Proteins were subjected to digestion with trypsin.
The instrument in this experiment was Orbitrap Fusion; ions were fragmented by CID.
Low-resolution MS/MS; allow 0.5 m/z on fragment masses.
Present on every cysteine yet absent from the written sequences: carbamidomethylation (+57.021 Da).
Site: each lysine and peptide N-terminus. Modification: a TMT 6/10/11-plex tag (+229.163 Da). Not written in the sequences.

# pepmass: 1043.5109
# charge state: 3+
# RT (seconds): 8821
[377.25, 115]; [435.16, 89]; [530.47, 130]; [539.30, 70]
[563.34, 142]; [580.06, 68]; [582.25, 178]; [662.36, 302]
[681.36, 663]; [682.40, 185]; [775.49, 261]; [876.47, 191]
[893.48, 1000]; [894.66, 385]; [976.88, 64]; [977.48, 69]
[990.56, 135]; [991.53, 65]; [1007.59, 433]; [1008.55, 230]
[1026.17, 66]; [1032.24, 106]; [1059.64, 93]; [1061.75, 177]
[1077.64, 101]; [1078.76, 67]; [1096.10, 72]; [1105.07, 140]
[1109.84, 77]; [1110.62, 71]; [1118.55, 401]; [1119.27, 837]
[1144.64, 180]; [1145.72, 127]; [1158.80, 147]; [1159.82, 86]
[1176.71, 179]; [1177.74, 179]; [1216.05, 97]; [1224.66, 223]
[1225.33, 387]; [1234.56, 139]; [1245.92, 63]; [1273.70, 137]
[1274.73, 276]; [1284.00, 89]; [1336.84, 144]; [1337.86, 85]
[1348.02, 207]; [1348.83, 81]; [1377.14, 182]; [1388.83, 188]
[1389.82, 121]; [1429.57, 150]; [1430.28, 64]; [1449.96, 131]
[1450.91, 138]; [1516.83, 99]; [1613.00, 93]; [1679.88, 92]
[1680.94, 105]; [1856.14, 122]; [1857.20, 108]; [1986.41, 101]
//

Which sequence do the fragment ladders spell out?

Since the precursor at m/z 1043.5109 has charge 3+, its neutral mass is 3127.511 Da.

y ladder, read from the C-terminal end, beginning with water plus a proton (19.018):
y? 435.16: +416.14 = an unassigned stretch
y? 582.25: +147.09 = F
y? 681.36: +99.11 = V
y? 893.48: +212.12 = a gap (could be D + P, or L/I + V, in either order)
y? 1007.59: +114.11 = N
y? 1144.64: +137.05 = H
y? 1273.70: +129.06 = E
y? 1388.83: +115.13 = D
y? 1516.83: +128.00 = Q
y? 1679.88: +163.05 = Y
Subtracting the last y ion from MH+: 1448.64 = an unassigned stretch

The b-ion series, read from the N-terminus, with a start of 1.007 (one proton):
b1 377.25: +376.24 = F with the terminal +229.16
b2 563.34: +186.09 = W
b3 662.36: +99.02 = V
b4 775.49: +113.13 = L/I
b6 990.56: +215.07 = a gap (could be N + T, or Q + S, in either order)
b7 1077.64: +87.08 = S
b8 1176.71: +99.07 = V
b9 1336.84: +160.13 = C(+57.02)
b10 1449.96: +113.12 = L/I
b11 1613.00: +163.04 = Y
b13 1856.14: +243.14 = a gap (could be D + Q, or E + N, or G + W, or R + S, in either order)

Reading, N- to C-terminus: FWVL[215.07 Da]SVCLYQDEHN[212.12 Da]VF[416.14 Da] (unresolved stretches are given as masses). Each L may be isoleucine.

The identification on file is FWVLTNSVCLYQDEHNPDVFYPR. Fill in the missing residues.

215.07: TN, 215.091 by calculation
212.12: PD, 212.080 by calculation
416.14: YPR, 416.217 by calculation
Calculated mass 3127.506 Da; observed 3127.511 Da.

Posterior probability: 99%
Assignments: y3 at 435.16; y4 at 582.25; y5 at 681.36; y7 at 893.48; y8 at 1007.59; y9 at 1144.64; y10 at 1273.70; y11 at 1388.83; y12 at 1516.83; y13 at 1679.88; y15^2 at 976.88; y20^2 at 1234.56; y21^2 at 1284.00; y22^2 at 1377.14; b1 at 377.25; b2 at 563.34; b3 at 662.36; b4 at 775.49; b6 at 990.56; b7 at 1077.64; b7^2 at 539.30; b8 at 1176.71; b9 at 1336.84; b10 at 1449.96; b11 at 1613.00; b13 at 1856.14; b15^2 at 1061.75; b16^2 at 1118.55; b18^2 at 1224.66; b20^2 at 1348.02; b21^2 at 1429.57; b7-H2O at 1059.64; b16-H2O^2 at 1109.84; b5 or y7-NH3 at 876.47; b18-NH3^2 or b18-H2O^2 at 1216.05; y5 iso1 at 682.40; y7 iso1 at 894.66; b6 iso1 at 991.53; y8 iso1 at 1008.55; b7 iso1 at 1078.76; y9 iso1 at 1145.72; b9 iso1 at 1337.86; y11 iso1 at 1389.82; b10 iso1 at 1450.91; y13 iso1 at 1680.94; b13 iso1 at 1857.20